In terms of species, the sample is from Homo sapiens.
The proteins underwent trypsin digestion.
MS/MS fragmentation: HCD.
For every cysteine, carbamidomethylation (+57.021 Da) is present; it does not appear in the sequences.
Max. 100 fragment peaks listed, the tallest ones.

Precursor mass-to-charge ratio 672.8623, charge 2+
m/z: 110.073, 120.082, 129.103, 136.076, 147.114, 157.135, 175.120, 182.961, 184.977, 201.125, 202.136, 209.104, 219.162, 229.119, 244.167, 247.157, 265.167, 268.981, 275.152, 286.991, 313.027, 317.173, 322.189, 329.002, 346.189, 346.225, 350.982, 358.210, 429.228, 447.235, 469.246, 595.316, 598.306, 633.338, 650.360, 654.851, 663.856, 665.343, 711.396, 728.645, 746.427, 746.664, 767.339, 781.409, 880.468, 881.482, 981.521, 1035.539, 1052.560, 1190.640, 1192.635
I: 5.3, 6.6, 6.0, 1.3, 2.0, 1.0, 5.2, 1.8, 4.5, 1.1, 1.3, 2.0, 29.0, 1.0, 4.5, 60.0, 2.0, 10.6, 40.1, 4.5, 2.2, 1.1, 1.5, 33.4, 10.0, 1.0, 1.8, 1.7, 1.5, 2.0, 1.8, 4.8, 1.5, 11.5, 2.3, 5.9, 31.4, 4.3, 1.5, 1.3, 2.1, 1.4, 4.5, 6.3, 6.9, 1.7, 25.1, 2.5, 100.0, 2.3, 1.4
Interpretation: [+42.0106]-LHATVMNTLFR - 0.99
Elemental formula: C60H97N17O16S; Precursor mass error: +6.0 ppm; Bonds covered: 8 of 10; Protein: Activating signal cointegrator 1 complex subunit 1 (ASCC1, Q8N9N2); Position in protein: 304-314; Species: Homo sapiens
Peak annotations:
ion	m/z
y1 +R	175.120
y2 +F	322.189
y5 +NTL	650.360
y6 +M	781.409
y7 +V	880.468
y8 +T	981.521
y9 +A	1052.560
y10²⁺ +H	595.316
y5-NH3	633.338
y5-NH3²⁺	317.173
y9-NH3	1035.539
b2-H2O	275.152
b3-H2O	346.189
b4-H2O	447.235
a2	265.167
parent-H2O²⁺	663.856
int(TV)	201.125
int(HA)	209.104
immonium H	110.073
immonium F	120.082